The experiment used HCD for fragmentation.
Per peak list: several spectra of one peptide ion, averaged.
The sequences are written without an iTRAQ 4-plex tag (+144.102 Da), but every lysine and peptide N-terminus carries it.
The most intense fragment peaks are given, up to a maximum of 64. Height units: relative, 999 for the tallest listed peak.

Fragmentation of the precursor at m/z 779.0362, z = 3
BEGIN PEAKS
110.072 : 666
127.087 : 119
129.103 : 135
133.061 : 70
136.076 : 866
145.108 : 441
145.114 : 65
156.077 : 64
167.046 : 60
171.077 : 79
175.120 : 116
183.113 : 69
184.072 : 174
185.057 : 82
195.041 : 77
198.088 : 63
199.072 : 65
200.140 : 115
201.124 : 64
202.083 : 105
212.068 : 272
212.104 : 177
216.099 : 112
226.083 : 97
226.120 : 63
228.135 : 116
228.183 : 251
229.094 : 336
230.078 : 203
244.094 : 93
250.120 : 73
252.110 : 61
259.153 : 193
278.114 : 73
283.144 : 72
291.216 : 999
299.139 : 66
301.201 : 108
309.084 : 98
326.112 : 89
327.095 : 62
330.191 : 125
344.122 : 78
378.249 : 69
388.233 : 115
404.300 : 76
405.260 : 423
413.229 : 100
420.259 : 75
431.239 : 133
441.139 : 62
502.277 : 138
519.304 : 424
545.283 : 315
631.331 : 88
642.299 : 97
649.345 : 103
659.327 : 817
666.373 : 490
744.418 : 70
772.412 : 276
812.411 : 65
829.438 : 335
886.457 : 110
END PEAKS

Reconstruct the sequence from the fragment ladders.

Given a precursor m/z of 779.0362 and a charge of 3+, the neutral mass equals 2334.087 Da.

In the y series, reading runs from the C-terminus and begins at water plus a proton (19.018):
y1 291.216: +272.198 = K(+144.10)
y2 405.260: +114.044 = N
y3 519.304: +114.044 = N
y4 666.373: +147.069 = F
y5 829.438: +163.065 = Y
Step from the final y ion to the whole peptide (MH+): 1505.66 = an open gap

From the N-terminus, the b series, with one proton (1.007) as its origin:
b1 259.153: +258.146 = N with the terminal +144.10
b2 330.191: +71.038 = A
b3 431.239: +101.048 = T
b4 545.283: +114.044 = N
b5 659.327: +114.044 = N
b6 772.412: +113.085 = L/I
b7 886.457: +114.045 = N

b 886.457 plus y 829.438 differs from the neutral mass plus two protons by 620.21 = an open gap

These steps get as far as NATNNLN[620.21]YFNNK, leaving the gaps open. Read L as L or I.

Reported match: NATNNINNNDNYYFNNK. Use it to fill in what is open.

620.21: NNDNY, 620.219 by calculation
Its calculated mass is 2334.087 Da, and the precursor gives 2334.087.

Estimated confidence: firm, 99%
What each peak is: 291.216 (y1) | 405.260 (y2) | 519.304 (y3) | 666.373 (y4) | 829.438 (y5) | 259.153 (b1) | 330.191 (b2) | 431.239 (b3) | 545.283 (b4) | 659.327 (b5) | 772.412 (b6) | 886.457 (b7) | 388.233 (y2-17) | 502.277 (y3-17) | 649.345 (y4-17) | 812.411 (y5-17) | 413.229 (b3-18) | 642.299 (b5-17) | 631.331 (a5) | 744.418 (a6) | 198.088 (internal TN-18) | 200.140 (internal NI-28) | 202.083 (internal ND-28) | 216.099 (internal TN) | 228.135 (internal NI) | 229.094 (internal NN) | 230.078 (internal ND) | 250.120 (internal NY-28) | 278.114 (internal NY) | 344.122 (internal NND) | 136.076 (immonium Y) | 145.108 (tag ion)